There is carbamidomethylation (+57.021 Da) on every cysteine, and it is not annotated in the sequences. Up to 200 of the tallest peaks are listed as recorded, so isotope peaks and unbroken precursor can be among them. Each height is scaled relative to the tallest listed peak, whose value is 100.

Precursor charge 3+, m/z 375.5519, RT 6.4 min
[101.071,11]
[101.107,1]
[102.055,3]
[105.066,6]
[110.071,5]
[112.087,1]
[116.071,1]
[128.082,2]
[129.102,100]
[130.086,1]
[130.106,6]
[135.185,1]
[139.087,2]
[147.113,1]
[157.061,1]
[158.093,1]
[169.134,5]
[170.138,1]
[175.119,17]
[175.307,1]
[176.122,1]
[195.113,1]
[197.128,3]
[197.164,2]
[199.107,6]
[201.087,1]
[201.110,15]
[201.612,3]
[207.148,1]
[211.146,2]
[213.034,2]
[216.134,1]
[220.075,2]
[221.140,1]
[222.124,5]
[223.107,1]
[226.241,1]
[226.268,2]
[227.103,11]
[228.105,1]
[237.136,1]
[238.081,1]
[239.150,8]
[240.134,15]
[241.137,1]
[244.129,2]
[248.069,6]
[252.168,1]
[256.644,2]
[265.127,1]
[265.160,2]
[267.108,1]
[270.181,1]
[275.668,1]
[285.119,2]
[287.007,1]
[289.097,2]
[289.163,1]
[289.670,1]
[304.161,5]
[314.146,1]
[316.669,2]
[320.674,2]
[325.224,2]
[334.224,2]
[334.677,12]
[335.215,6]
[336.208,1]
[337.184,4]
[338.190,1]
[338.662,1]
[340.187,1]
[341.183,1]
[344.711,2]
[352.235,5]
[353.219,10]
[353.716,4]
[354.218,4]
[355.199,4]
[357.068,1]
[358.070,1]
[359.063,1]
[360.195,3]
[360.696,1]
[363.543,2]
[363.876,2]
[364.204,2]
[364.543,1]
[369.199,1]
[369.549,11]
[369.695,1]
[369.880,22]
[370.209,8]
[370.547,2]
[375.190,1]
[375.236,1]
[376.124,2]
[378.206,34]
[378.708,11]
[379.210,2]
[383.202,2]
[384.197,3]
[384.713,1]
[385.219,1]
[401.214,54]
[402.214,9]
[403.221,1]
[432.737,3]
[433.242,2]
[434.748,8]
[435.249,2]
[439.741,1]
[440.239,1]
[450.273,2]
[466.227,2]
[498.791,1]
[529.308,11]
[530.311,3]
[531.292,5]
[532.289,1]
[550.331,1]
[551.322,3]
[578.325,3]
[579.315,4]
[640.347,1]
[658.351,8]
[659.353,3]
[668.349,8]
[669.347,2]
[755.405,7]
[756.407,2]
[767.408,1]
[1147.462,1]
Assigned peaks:
- 175.12: y1 +R
- 304.16: y2 +E
- 401.21: y3 +P
- 201.11: y3(2+)
- 529.31: y4 +K
- 265.16: y4(2+)
- 658.35: y5 +E
- 755.41: y6 +P
- 378.21: y6(2+)
- 434.75: y7(2+) +L
- 498.79: y8(2+) +K
- 158.09: y1-NH3
- 383.20: y3-H2O
- 256.64: y4-NH3(2+)
- 640.35: y5-H2O
- 320.67: y5-H2O(2+)
- 369.20: y6-H2O(2+)
- 369.70: y6-NH3(2+)
- 239.15: b2-H2O
- 240.13: b2-NH3
- 352.24: b3-H2O
- 353.22: b3-NH3
- 450.27: b4-NH3
- 578.33: b5-H2O
- 579.32: b5-NH3
- 289.67: b5-H2O(2+)
- 353.72: b6-H2O(2+)
- 101.07: a1
- 369.55: parent-H2O(3+)
- 369.88: parent-NH3(3+)
- 199.11: PE-CO internal
- 211.15: LP internal
- 227.10: PE internal
- 337.18: PEK-H2O internal
- 340.19: LPE internal
- 355.20: PEK internal
- 101.11: K immonium
- 102.06: E immonium
- 112.09: R-NH3 immonium
- 176.12: y1 M+1
- 201.61: y3(2+) M+1
- 228.11: PE internal M+1
- 241.14: b2-NH3 M+1
- 338.19: PEK-H2O internal M+1
- 378.71: y6(2+) M+1
- 379.21: y6(2+) M+2
- 402.21: y3 M+1
- 403.22: y3 M+2
- 435.25: y7(2+) M+1
- 530.31: y4 M+1
- 659.35: y5 M+1
- 756.41: y6 M+1
Rank 1: QKLPEKPER
Reliability: high, 99%
PTMs: none | Theoretical neutral mass: 1123.6350 Da | Error: -1.0 ppm | Matched intensity: 55% | Bond coverage: 8 of 8 | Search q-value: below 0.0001 | Stretches of unproven order: none

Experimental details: Protease: trypsin. Data acquired on Orbitrap Exploris 480.